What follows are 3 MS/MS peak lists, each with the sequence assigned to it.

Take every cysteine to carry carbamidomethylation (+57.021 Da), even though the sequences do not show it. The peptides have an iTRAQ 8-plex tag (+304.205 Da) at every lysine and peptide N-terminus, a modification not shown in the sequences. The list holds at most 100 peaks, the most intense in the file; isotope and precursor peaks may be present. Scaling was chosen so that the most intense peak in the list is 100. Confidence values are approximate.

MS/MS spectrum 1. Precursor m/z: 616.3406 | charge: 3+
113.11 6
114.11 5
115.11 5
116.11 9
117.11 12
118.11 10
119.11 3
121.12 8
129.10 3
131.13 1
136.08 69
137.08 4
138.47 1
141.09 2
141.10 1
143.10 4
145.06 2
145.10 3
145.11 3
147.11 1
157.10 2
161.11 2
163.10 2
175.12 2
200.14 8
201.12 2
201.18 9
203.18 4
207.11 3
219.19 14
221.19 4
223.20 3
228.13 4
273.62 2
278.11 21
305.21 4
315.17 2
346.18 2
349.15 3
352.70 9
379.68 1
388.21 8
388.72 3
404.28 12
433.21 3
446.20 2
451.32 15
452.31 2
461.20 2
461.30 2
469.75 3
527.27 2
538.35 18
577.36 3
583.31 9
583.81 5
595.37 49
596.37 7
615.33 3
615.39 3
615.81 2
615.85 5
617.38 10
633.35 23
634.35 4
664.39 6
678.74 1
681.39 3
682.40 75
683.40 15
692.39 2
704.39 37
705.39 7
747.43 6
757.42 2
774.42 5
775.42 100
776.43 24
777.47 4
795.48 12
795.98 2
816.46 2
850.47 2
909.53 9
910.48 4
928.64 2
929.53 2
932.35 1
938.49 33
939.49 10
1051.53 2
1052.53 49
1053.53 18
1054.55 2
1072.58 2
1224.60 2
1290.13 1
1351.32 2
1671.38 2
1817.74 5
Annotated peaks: {"451.32": "y1 +K", "538.35": "y2 +S", "595.37": "y3 +G", "682.40": "y4 +S", "795.48": "y5 +L", "909.53": "y6 +N", "1072.58": "y7 +Y", "404.28": "b1 +V", "461.30": "b2 +G", "633.35": "b4 +GD", "704.39": "b5 +A", "775.42": "b6 +A", "938.49": "b7 +Y", "1052.53": "b8 +N", "577.36": "y3-H2O", "664.39": "y4-H2O", "777.47": "y5-H2O", "757.42": "b6-H2O", "747.43": "a6", "910.48": "a7", "145.06": "internal SG", "200.14": "internal NL-CO", "201.12": "internal LS", "228.13": "internal NL", "278.11": "internal YN", "315.17": "internal NLS", "349.15": "internal AYN", "136.08": "imm Y", "305.21": "tag ion", "113.11": "reporter ion", "114.11": "reporter ion", "115.11": "reporter ion", "116.11": "reporter ion", "117.11": "reporter ion", "118.11": "reporter ion", "119.11": "reporter ion", "121.12": "reporter ion", "137.08": "imm Y 13C", "452.31": "y1 13C", "596.37": "y3 13C", "634.35": "b4 13C", "683.40": "y4 13C", "705.39": "b5 13C", "776.43": "b6 13C", "939.49": "b7 13C", "1053.53": "b8 13C", "1054.55": "b8 13C2"}
Peptide: VGGDAAYNLSGSK
Chance of being right: 0.99
Elemental formula: C66[13C]14H131N21[15N]2O26

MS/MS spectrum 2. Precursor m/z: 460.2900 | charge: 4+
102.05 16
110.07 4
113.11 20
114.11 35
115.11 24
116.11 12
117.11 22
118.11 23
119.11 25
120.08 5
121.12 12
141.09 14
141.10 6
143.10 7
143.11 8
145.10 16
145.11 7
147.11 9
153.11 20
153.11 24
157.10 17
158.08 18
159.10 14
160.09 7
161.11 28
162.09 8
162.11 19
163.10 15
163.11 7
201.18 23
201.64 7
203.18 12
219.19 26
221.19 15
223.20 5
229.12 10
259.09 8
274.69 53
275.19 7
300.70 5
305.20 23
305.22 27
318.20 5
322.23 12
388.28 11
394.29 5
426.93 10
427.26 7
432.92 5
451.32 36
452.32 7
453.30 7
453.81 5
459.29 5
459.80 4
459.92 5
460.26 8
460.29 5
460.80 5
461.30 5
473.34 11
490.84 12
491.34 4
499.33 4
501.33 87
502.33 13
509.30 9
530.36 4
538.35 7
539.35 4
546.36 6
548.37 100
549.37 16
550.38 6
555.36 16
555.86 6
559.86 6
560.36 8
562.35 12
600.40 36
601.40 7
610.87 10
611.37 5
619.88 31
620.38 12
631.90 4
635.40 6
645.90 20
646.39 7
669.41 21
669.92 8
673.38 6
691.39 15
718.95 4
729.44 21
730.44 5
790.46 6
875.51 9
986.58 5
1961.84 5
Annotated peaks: {"451.32": "y1 +K", "548.37": "y2 +P", "274.69": "y2 2+", "490.84": "y3 2+ +K", "555.36": "y4 2+ +E", "619.88": "y5 2+ +E", "669.41": "y6 2+ +V", "718.95": "y7 2+ +V", "501.33": "b2 +PV", "600.40": "b3 +V", "729.44": "b4 +E", "645.90": "b6 2+ +EK", "530.36": "y2-H2O", "546.36": "y4-H2O 2+", "610.87": "y5-H2O 2+", "473.34": "a2", "460.29": "parent 4+", "229.12": "internal VE", "259.09": "internal EE", "562.35": "internal EK", "673.38": "internal EEK-H2O", "691.39": "internal EEK", "790.46": "internal VEEK", "102.05": "imm E", "305.22": "tag ion", "113.11": "reporter ion", "114.11": "reporter ion", "115.11": "reporter ion", "116.11": "reporter ion", "117.11": "reporter ion", "118.11": "reporter ion", "119.11": "reporter ion", "121.12": "reporter ion", "275.19": "y2 2+ 13C", "452.32": "y1 13C", "491.34": "y3 2+ 13C", "502.33": "b2 13C", "549.37": "y2 13C", "555.86": "y4 2+ 13C", "601.40": "b3 13C", "611.37": "y5-H2O 2+ 13C", "620.38": "y5 2+ 13C", "646.39": "b6 2+ 13C", "669.92": "y6 2+ 13C", "730.44": "b4 13C"}
Peptide: PVVEEKPK
Chance of being right: 0.99
Elemental formula: C63[13C]21H144N19[15N]3O22

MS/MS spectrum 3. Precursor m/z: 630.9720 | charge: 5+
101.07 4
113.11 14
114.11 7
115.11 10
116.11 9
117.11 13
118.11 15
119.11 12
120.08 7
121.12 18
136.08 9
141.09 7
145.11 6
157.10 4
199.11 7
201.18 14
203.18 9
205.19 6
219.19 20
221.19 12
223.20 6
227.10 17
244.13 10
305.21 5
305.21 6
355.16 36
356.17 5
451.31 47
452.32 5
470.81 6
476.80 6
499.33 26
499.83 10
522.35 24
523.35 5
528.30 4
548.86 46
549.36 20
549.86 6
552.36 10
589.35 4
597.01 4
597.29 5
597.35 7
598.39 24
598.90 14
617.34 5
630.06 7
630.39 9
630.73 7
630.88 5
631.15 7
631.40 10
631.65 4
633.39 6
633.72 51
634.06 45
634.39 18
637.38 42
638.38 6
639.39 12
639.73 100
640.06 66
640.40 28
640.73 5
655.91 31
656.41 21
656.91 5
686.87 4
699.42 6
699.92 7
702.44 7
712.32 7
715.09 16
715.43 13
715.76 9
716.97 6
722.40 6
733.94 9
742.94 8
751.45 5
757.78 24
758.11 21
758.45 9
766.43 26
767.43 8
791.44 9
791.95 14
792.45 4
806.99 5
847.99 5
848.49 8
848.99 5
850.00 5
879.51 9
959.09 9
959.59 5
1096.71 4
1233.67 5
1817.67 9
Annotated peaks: {"451.31": "y1 +K", "522.35": "y2 +A", "637.38": "y3 +D", "766.43": "y4 +E", "879.51": "y5 +I", "1233.67": "y8 +PEQ", "617.34": "y8 2+", "470.81": "b6 2+", "499.33": "b7 2+ +G", "1096.71": "b8 +V", "548.86": "b8 2+", "598.39": "b9 2+ +V", "655.91": "b10 2+ +D", "699.42": "b11 2+ +S", "742.94": "b12 2+ +S", "959.09": "b13 2+ +K", "639.73": "b13 3+", "715.09": "b15 3+ +PE", "757.78": "b16 3+ +Q", "733.94": "b12-H2O 2+", "157.10": "internal GV", "199.11": "internal PE-CO", "227.10": "internal PE", "355.16": "internal PEQ", "597.29": "internal PEQIE", "712.32": "internal PEQIED", "722.40": "internal DSSK", "101.07": "imm Q", "305.21": "tag ion", "113.11": "reporter ion", "114.11": "reporter ion", "115.11": "reporter ion", "116.11": "reporter ion", "117.11": "reporter ion", "118.11": "reporter ion", "119.11": "reporter ion", "121.12": "reporter ion", "356.17": "internal PEQ 13C", "452.32": "y1 13C", "499.83": "b7 2+ 13C", "523.35": "y2 13C", "549.36": "b8 2+ 13C", "549.86": "b8 2+ 13C2", "598.90": "b9 2+ 13C", "638.38": "y3 13C", "640.06": "b13 3+ 13C", "640.40": "b13 3+ 13C2", "640.73": "b13 3+ 13C3", "656.41": "b10 2+ 13C", "656.91": "b10 2+ 13C2", "699.92": "b11 2+ 13C", "715.43": "b15 3+ 13C", "715.76": "b15 3+ 13C2", "758.11": "b16 3+ 13C", "758.45": "b16 3+ 13C2", "767.43": "y4 13C", "959.59": "b13 2+ 13C"}
Peptide: GRPLVIGVVDSSKPEQIEDAK picked at isotope +1
Chance of being right: 0.99
Elemental formula: C118[13C]21H237N36[15N]3O42

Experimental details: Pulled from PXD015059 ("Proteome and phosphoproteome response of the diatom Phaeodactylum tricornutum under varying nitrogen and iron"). The sample is from Phaeodactylum tricornutum. Instrument | LTQ Orbitrap Velos.